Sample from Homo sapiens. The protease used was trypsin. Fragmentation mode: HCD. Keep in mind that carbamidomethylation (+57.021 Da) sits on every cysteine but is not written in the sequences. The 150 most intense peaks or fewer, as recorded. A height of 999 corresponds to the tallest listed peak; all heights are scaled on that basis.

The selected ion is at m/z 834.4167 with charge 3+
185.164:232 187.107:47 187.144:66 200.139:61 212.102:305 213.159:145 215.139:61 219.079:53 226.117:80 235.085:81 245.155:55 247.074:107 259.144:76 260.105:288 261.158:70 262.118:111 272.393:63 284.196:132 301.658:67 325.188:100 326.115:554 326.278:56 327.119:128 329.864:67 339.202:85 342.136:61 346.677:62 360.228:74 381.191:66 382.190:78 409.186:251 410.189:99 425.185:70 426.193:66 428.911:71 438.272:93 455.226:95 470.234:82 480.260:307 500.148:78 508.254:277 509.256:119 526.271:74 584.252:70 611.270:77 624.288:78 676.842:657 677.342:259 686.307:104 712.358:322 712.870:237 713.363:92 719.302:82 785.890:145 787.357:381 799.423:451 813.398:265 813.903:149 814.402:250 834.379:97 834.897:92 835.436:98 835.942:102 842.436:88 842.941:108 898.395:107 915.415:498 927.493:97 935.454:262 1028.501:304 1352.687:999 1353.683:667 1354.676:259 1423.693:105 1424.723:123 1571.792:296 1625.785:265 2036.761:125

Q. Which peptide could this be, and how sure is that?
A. {"MDSSNLAVIFAPNLLQTSEGHEK": "confident, 99%"}

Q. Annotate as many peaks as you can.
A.
219.079  a2
247.074  b2
284.196  internal LAV
325.188  internal PNL
360.228  internal VIF
438.272  internal PNLL
470.234  y4
676.842  y12²⁺
677.342  y12²⁺ isotope
686.307  y6
712.358  y13²⁺
719.302  b7
785.890  y14²⁺
787.357  y7
842.436  y15²⁺
842.941  y15²⁺ isotope
898.395  y8-NH3
915.415  y8
927.493  y17²⁺
1028.501  y9
1352.687  y12
1353.683  y12 isotope
1354.676  y12 2nd isotope

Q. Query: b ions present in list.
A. b2 and b7.

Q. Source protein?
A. Rho GTPase-activating protein 11A (ARHGAP11A, Q6P4F7), residues 190 to 212; it is shared, with other genes numbering 1.

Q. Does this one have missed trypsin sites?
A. No missed sites.

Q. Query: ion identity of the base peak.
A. m/z 1352.687 is labelled y12, which refers to the last 12 residues (PNLLQTSEGHEK), charge 1+.